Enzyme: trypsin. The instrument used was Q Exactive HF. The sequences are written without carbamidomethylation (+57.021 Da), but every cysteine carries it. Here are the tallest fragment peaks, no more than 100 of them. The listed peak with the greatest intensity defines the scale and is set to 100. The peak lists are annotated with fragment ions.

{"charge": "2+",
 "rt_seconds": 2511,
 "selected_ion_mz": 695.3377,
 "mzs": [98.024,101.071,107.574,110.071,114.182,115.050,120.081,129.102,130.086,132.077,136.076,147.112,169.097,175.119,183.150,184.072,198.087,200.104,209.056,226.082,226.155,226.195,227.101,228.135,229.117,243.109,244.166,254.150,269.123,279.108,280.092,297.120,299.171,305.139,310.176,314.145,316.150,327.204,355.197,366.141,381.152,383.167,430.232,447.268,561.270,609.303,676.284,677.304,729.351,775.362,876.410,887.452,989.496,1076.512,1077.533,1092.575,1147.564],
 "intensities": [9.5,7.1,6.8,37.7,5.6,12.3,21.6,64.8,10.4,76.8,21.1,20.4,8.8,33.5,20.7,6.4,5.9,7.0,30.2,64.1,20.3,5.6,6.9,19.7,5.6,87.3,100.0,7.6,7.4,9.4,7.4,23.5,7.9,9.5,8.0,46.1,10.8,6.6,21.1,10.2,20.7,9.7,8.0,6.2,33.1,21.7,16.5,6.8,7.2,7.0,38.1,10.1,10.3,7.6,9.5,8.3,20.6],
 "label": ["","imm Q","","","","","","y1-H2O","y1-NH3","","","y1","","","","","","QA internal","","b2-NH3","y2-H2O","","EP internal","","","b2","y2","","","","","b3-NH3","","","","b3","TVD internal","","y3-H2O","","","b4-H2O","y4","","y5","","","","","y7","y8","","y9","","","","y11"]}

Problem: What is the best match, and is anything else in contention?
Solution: NQASITVDMGEPK
Certainty: secure, 99%